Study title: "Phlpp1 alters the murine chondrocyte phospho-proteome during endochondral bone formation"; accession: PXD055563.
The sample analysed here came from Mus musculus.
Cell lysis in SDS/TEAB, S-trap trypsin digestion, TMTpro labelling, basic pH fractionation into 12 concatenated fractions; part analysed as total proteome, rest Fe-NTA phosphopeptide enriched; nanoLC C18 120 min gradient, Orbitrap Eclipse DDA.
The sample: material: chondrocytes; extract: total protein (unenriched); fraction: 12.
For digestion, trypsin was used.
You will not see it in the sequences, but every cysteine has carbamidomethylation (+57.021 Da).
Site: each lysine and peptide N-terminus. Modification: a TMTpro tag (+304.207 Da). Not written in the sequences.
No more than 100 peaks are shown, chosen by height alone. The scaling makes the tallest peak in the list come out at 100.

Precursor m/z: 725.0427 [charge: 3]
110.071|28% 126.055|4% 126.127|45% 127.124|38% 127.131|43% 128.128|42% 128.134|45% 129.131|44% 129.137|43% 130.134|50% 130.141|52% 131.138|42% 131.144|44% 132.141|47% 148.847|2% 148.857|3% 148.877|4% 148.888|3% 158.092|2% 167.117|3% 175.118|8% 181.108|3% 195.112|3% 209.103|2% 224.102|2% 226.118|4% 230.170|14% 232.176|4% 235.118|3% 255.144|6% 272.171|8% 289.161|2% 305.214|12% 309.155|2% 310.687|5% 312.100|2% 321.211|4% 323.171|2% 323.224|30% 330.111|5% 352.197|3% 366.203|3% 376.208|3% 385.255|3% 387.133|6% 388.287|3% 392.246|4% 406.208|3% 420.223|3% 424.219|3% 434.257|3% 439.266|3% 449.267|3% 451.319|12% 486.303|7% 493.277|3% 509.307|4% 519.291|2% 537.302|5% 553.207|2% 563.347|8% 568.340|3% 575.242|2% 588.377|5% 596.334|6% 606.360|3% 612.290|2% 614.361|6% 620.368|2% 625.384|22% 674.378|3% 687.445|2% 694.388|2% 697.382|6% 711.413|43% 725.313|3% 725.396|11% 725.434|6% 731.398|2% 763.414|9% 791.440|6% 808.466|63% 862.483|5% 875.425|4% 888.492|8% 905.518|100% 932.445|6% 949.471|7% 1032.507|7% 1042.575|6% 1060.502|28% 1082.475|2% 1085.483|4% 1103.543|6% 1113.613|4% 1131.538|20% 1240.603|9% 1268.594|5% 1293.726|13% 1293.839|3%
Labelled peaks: 905.518: y8+, 808.466: y7+, 130.141: tag reporter, 130.134: tag reporter, 132.141: tag reporter, 128.134: tag reporter, 126.127: tag reporter, 131.144: tag reporter, 129.131: tag reporter, 127.131: tag reporter, 711.413: y6+, 129.137: tag reporter, 131.138: tag reporter, 128.128: tag reporter, 127.124: tag reporter, 1060.502: b8+, 110.071: immonium H, 1131.538: b9+, 305.214: cleaved tag, 1240.603: a10+, 175.118: y1+, 272.171: y2+, 888.492: y8-NH3+, 949.471: b7+, 486.303: y4+, 1032.507: a8+, 255.144: y2-NH3+, 1103.543: a9+, 1042.575: y9+, 614.361: y5+, 791.440: y7-NH3+, 932.445: b7-NH3+, 537.302: int PPQTL, 1268.594: b10+, 226.118: int PQ, 1113.613: y10+, 875.425: b6-NH3+, 181.108: int AH-CO, 195.112: int PP, 385.255: y3+, 424.219: int PPQT, 235.118: int HP, 167.117: int PP-CO, 420.223: int PPPQ, 694.388: y6-NH3+, 323.171: int PPQ, 209.103: int AH, 158.092: y1-NH3+
First choice: QSMGPSGQ[-17.0265]AHPPPQTLPR (0.60); else Q[-17.0265]SMGPSGQAHPPPQTLPR (0.10); else something else (0.30)
Neutral mass: 2172.106 Da